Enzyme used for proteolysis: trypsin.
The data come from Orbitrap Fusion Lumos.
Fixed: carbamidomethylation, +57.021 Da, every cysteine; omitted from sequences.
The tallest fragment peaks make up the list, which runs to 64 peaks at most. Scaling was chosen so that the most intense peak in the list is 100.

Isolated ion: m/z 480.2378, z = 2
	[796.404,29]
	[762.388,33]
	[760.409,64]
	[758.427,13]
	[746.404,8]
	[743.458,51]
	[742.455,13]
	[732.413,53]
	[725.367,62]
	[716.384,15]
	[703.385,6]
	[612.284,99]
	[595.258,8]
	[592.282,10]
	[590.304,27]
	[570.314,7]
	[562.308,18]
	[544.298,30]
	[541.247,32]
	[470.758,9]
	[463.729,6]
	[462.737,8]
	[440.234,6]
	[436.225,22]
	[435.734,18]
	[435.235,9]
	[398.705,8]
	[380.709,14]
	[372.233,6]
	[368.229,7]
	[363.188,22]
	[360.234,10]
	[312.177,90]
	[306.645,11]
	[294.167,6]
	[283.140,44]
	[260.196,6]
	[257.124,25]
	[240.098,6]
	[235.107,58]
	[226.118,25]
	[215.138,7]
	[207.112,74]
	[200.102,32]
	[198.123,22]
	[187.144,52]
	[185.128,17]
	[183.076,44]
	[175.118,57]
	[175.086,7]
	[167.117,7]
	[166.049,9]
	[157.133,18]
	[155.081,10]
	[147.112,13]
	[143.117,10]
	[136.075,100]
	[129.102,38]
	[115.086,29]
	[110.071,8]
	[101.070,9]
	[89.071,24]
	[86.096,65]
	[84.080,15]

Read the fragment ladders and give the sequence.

The 2+ precursor at m/z 480.2378 corresponds to a neutral mass of 958.461 Da.

y ladder, starting at 19.018 for water plus a proton, read from the C-terminus:
y1 175.118: +156.100 = R
y2 312.177: +137.059 = H
y4 541.247: +229.070 = tentatively D + N, order unknown
y5 612.284: +71.037 = A
y6 725.367: +113.083 = L/I
y7 796.404: +71.037 = A
Spacing between the final y ion and MH+: 163.06 = Y

These singly charged ions give only part of the sequence: YALA[229.070]HR. Read L as L or I.

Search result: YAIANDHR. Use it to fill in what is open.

229.070 = ND (calculated 229.070)
The whole peptide comes to 958.462 Da, against 958.461 measured.

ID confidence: confident, 99%
Interpreted peaks: y1 175.118, y2 312.177, y4 541.247, y5 612.284, y5^2 306.645, y6 725.367, y6^2 363.188, y7 796.404, y7^2 398.705, b2 235.107, y2-18 294.167, y5-17 595.258, a2 207.112, int. AI-28 157.133, int. AI 185.128, immonium L/I 86.096, immonium H 110.071, immonium Y 136.075